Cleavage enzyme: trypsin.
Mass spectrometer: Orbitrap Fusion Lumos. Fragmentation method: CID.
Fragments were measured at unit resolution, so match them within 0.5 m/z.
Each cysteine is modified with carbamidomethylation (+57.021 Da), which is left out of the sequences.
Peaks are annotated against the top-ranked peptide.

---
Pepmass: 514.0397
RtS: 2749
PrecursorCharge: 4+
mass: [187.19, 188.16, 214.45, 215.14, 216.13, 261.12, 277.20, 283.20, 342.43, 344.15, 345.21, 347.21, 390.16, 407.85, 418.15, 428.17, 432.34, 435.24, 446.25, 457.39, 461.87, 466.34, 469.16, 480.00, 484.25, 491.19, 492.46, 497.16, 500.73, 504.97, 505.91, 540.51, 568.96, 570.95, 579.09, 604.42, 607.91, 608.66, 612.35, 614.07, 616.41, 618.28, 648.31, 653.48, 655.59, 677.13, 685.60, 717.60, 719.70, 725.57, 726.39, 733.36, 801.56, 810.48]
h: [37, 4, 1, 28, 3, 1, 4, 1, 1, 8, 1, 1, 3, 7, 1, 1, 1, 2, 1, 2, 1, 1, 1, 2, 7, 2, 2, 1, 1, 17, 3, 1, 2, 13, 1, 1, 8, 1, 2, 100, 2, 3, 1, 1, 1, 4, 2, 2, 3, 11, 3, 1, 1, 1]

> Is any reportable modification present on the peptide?
None to report.

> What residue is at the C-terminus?
K, that is, lysine.

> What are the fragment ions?
677.13: y12++
725.57: y13++ +P
484.25: y13+++
570.95: y15+++ +FI
614.07: y16+++ +E
215.14: b2 +TL
344.15: b3 +E
187.19: a2

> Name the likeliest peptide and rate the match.
TLEFIPPAKPILGEDERK
Probability: 0.99

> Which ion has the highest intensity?
For m/z 614.07, the assignment is y16+++: the last 16 residues (EFIPPAKPILGEDERK), charge 3+.